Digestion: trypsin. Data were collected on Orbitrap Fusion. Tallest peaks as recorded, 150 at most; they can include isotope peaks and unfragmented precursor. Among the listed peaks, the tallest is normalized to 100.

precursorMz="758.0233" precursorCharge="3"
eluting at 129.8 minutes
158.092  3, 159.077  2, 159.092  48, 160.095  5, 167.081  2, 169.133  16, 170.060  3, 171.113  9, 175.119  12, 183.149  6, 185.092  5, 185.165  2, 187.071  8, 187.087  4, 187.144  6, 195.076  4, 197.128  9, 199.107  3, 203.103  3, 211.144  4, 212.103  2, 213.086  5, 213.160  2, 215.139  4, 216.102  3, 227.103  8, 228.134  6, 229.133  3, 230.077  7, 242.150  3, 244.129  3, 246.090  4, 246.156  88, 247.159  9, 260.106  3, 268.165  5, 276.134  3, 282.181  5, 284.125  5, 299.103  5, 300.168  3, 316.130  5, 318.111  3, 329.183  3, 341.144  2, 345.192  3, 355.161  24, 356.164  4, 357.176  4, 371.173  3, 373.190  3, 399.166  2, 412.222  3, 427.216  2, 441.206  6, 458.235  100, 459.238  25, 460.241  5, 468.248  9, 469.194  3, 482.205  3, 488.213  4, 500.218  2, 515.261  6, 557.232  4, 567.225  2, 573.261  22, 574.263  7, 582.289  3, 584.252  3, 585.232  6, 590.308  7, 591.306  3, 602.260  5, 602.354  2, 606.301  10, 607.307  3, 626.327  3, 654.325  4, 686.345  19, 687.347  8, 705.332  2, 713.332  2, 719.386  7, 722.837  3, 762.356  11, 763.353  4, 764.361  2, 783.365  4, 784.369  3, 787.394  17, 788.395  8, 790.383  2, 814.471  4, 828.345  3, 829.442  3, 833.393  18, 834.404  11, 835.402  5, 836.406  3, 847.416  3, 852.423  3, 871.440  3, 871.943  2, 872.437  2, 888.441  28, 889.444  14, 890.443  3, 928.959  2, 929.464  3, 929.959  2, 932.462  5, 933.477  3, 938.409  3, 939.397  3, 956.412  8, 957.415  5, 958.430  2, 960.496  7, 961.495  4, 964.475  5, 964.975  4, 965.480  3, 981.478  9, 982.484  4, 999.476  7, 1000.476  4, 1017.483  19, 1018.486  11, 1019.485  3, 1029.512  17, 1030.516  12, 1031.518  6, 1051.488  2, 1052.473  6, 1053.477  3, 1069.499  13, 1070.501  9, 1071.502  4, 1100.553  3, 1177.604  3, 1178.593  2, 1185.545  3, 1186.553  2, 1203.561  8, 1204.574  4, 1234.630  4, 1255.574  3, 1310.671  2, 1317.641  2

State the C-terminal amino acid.
That is arginine (R).

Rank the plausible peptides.
GLGEMNPEQLWETTLDPDAR
Chance of being right: 0.99

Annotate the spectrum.
158.092 y1-17
159.077 internal GE-28
159.092 immonium W
160.095 immonium W 13C
171.113 b2
175.119 y1
185.092 internal DP-28
187.071 internal GE
187.144 internal TL-28
197.128 internal TL-18
199.107 internal PE-28
203.103 internal TT
212.103 internal NP
213.086 internal DP
215.139 internal TL
227.103 internal PE
228.134 b3
242.150 internal QL
246.090 internal MN
246.156 y2
247.159 y2 13C
284.125 internal PDA
300.168 internal LW
316.130 internal WE
318.111 internal GEM
329.183 a4
341.144 internal NPE
355.161 internal PEQ
356.164 internal PEQ 13C
357.176 b4
427.216 internal TLDP
441.206 y4-17
458.235 y4
459.238 y4 13C
460.241 y4 13C2
468.248 internal PEQL
488.213 b5
573.261 y5
574.263 a6
584.252 b6-18
585.232 b6-17
602.260 b6
654.325 internal PEQLW
686.345 y6
687.347 y6 13C
783.365 internal PEQLWE
784.369 internal PEQLWE 13C
787.394 y7
788.395 y7 13C
888.441 y8
889.444 y8 13C
890.443 y8 13C2
938.409 b9-18
956.412 b9
957.415 b9 13C
999.476 y9-18
1000.476 y9-18 13C
1017.483 y9
1018.486 y9 13C
1019.485 y9 13C2
1052.473 b10-17
1053.477 b10-17 13C
1069.499 b10
1070.501 b10 13C
1071.502 b10 13C2
1185.545 y10-18
1186.553 y10-18 13C
1203.561 y10
1204.574 y10 13C
1255.574 b11

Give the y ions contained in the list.
y1, y2, y4, y5, y6, y7, y8, y9 and y10.

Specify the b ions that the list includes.
b2, b3, b4, b5, b6, b9, b10 and b11.

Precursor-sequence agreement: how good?
Since the calculated m/z is 758.0232, the error works out to +0.1 ppm.

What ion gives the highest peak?
mz=458.235; ion=y4; description=the last 4 residues (PDAR), charge 1+